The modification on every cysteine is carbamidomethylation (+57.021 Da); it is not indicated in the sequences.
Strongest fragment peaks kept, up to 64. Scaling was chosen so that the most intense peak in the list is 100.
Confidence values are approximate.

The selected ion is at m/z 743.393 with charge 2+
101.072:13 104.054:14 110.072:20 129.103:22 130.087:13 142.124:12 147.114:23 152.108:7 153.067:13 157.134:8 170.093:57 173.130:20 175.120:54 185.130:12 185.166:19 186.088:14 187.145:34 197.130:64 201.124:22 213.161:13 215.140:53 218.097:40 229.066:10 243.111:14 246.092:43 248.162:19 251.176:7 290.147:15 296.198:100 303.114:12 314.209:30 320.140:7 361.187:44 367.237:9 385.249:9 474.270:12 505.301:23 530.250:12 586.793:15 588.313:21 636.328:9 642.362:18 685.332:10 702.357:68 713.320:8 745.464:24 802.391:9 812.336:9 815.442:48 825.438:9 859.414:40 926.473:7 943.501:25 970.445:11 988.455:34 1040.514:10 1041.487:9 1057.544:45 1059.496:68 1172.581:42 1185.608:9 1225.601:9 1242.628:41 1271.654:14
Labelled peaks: 296.198 (b3-H2O); 1059.496 (y10); 197.130 (b2-H2O); 215.140 (b2); 1172.581 (y11); 859.414 (y8); 187.145 (a2); 988.455 (y9); 314.209 (b3); 505.301 (y5); 147.114 (y1); 201.124 (internal-TV); 129.103 (y1-H2O); 110.072 (imm H); 173.130 (internal-TV-CO); 185.166 (internal-VL-CO); 248.162 (y2); 642.362 (y6); 586.793 (y11++); 1271.654 (y12); 130.087 (y1-NH3); 213.161 (internal-VL); 530.250 (y10++); 185.130 (internal-LA); 970.445 (y9-H2O); 802.391 (y7); 385.249 (internal-TVLA); 636.328 (y12++); 1041.487 (y10-H2O); 157.134 (internal-LA-CO)
Leading candidate: LTVLAEGCHGSLTK, 99%
Elemental formula: C63H108N18O21S; Calculated mass: 1484.7657 Da; Share of listed intensity explained: 51%; Bond coverage: 10 of 13; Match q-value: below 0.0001; Protein's organism: Candida albicans; Order not fixed by the main ion series: L1-T2, G10-L12
Further peaks fit a co-eluting peptide: NMGQNQINNIADR (2+, m/z 744.36): 175.120 (y1); 246.092 (b2); 290.147 (y2); 303.114 (b3); 361.187 (y3); 474.270 (y4); 588.313 (y5); 702.357 (y6); 815.442 (y7); 943.501 (y8); 1057.544 (y9); 1185.608 (y10); 1242.628 (y11)

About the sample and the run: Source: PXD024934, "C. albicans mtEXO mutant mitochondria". Organism: Candida albicans. The protein sample was treated with trypsin for digestion. Spectra were recorded on LTQ Orbitrap Elite using HCD fragmentation.